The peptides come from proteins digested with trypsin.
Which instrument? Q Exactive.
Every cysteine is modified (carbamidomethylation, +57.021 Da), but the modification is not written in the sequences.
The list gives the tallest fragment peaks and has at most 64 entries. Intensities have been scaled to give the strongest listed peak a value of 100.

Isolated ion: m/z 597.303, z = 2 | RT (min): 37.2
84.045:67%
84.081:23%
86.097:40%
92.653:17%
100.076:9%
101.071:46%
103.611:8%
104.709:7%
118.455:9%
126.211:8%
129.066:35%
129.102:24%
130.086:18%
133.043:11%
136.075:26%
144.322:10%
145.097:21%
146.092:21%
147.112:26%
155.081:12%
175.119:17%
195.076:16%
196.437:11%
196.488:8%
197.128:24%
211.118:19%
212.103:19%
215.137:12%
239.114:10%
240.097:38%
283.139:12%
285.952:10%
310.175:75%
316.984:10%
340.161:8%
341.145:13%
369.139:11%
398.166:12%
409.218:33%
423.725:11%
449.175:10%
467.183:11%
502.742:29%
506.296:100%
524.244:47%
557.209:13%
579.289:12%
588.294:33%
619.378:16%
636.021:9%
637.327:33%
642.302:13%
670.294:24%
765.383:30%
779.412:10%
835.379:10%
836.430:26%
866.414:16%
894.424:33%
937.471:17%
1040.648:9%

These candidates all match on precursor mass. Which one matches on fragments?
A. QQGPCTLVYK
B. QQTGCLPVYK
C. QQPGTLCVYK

Choice B, QQTGCLPVYK. Ion types: b and y; matched: 3 for A, 7 for B and 3 for C.

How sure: very strong, 99%
Peak annotations:
imm(Q-NH3): 84.05
imm(K-NH3): 84.08
imm(L/I): 86.10
a1: 101.07
y1-H2O: 129.10
y1-NH3: 130.09
imm(C(cam)): 133.04
imm(Y): 136.08
y1: 147.11
int(PV): 197.13
b2-H2O: 239.11
b2-NH3: 240.10
y2: 310.18
b3-H2O: 340.16
b3-NH3: 341.15
b4-NH3: 398.17
y4: 506.30
b5-H2O: 557.21
prec-H2O(2+): 588.29
y5: 619.38
b6-H2O: 670.29
y6: 779.41
y7: 836.43
b8-H2O: 866.41
y8: 937.47